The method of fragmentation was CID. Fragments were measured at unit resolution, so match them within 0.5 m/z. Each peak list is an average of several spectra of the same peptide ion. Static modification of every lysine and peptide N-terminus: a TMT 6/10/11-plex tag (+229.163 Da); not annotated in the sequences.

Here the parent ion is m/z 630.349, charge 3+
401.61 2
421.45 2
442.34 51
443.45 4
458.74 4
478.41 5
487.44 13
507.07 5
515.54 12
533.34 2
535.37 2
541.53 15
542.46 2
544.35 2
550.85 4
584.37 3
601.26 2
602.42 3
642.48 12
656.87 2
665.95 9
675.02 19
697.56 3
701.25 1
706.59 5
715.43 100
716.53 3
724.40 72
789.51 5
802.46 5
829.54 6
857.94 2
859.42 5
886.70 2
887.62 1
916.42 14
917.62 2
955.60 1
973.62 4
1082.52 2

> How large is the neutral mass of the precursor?
Taking the proton mass 1.00728 off the m/z and then multiplying by 3 gives 1888.025 Da.

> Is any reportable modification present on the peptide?
The answer is no.

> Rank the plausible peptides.
#1 DAVSLSGGPSFTVPLGR - 0.99

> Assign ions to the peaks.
{"y4": 442.34, "y5": 541.53, "y6": 642.48, "y7": 789.51, "y9": 973.62, "y11++": 544.35, "b4": 602.42, "b5": 715.43, "b6": 802.46, "b8": 916.42, "b8++": 458.74, "b10++": 550.85, "b12++": 675.02, "b13++": 724.40, "b15++": 829.54, "y9-H2O++": 478.41, "b4-H2O": 584.37, "b5-H2O": 697.56, "b12-H2O++": 665.95, "y9++ or a3": 487.44, "b3 or y10++": 515.54, "y4 isotope": 443.45, "y5 isotope": 542.46, "b5 isotope": 716.53}

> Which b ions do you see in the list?
b4, b5, b6, b8, b10, b12, b13 and b15.

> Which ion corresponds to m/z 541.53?
m/z 541.53 is due to y5, that is, the last 5 residues (VPLGR), charge 1+.

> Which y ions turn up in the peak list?
y4, y5, y6, y7, y9 and y11.